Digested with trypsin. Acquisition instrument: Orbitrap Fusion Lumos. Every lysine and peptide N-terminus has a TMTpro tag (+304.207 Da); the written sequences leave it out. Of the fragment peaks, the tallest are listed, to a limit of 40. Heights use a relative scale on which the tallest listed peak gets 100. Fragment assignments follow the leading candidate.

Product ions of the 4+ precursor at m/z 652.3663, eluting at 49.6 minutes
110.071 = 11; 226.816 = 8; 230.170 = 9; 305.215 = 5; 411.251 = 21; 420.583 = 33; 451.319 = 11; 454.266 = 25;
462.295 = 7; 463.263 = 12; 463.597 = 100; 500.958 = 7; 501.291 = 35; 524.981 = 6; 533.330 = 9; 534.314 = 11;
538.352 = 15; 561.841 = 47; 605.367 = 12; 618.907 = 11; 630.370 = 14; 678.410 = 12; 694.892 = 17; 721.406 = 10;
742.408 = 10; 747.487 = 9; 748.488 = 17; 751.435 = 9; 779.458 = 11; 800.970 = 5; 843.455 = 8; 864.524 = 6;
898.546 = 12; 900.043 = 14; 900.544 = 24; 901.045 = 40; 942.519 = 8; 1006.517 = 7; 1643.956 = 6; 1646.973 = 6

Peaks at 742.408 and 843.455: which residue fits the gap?
The gap is 101.047, which matches threonine (T), residue mass 101.048.

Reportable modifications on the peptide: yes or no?
Yes, list oxidation on M14.

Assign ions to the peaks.
110.071: Imm-H; 305.215: whole tag; 420.583: b7(3+); 451.319: y1; 462.295: b3(2+); 463.597: b8(3+); 501.291: b9(3+); 533.330: b5(2+); 534.314: b10(3+); 538.352: y2; 561.841: b6(2+); 630.370: b7(2+); 678.410: y4-CH4SO; 694.892: b8(2+); 742.408: y4; 751.435: b9(2+); 779.458: y5-CH4SO; 800.970: b10(2+); 843.455: y5; 942.519: y6-CH4SO; 1006.517: y6

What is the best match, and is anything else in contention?
AKDAAGHELVYTGM(ox)SK
P(correct): 0.99

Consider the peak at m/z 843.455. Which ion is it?
Peak at m/z 843.455, assigned y5: the last 5 residues (TGMSK), charge 1+.